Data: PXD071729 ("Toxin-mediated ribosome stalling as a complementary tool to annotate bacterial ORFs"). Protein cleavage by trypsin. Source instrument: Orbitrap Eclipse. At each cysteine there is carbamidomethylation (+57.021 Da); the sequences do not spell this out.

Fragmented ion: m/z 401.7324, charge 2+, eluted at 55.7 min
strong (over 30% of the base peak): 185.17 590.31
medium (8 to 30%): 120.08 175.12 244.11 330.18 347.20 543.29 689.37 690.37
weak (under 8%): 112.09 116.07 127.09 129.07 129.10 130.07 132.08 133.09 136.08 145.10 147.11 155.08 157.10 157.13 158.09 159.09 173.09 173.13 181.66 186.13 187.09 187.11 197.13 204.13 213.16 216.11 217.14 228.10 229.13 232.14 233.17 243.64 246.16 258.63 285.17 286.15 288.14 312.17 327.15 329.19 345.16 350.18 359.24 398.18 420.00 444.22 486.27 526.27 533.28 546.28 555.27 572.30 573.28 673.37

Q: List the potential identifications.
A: LVGWTAR, 99%

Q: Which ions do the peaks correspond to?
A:
mz,ion
112.09,immonium R-NH3
129.10,internal-VG-CO
145.10,internal-TA-CO
155.08,internal-TA-H2O
157.10,internal-VG
158.09,y1-NH3
159.09,immonium W
173.09,internal-TA
175.12,y1
185.17,a2
213.16,b2
216.11,internal-GW-CO
229.13,y2-NH3
244.11,internal-GW
246.16,y2
258.63,y4-NH3^2+
288.14,internal-WT
327.15,internal-GWT-H2O
329.19,y3-H2O
330.18,y3-NH3
345.16,internal-GWT
347.20,y3
444.22,internal-VGWT
533.28,y4
572.30,y5-H2O
573.28,y5-NH3
590.31,y5
689.37,y6